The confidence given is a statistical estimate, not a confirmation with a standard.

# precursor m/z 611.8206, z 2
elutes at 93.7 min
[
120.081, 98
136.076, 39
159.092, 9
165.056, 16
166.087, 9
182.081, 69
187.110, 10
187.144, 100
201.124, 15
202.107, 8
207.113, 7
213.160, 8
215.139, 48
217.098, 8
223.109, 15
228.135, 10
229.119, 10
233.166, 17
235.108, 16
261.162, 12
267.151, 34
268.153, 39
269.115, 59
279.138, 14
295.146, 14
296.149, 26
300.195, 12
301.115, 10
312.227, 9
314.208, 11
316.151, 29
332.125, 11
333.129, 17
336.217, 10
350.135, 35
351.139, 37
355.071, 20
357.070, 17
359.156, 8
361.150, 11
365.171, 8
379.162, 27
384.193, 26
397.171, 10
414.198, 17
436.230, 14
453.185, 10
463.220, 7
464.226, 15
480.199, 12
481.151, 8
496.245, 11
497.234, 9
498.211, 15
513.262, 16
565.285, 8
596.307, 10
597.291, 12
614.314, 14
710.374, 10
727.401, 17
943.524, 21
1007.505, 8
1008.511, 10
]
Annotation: {"136.076": "immonium Y", "182.081": "y1", "187.144": "a2", "215.139": "b2", "269.115": "y2", "301.115": "int NGE", "314.208": "b3", "379.162": "y3-H2O", "397.171": "y3", "414.198": "int NGEL", "496.245": "y4", "596.307": "b6-H2O", "597.291": "b6-NH3", "614.314": "b6", "710.374": "b7-NH3", "727.401": "b7", "1008.511": "y9"}
Matches: {"TIVNGELVQSY": "99%"}
Precursor error: +2.1 ppm
Protein: Fatty acid-binding protein, intestinal (fabp2, Q8AX65)
Residues: 108-118
Taxon: Danio rerio
Observed mass: 1221.627 Da
Peptide ends: one end was not made by the enzyme

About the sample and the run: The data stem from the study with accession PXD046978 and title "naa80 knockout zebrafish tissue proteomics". The sample derives from Danio rerio. Sample details: material: gut; genotype: wild type. Enzymatic digestion was performed using trypsin. Tandem mass spectra were obtained on Orbitrap Exploris 480 by means of HCD fragmentation.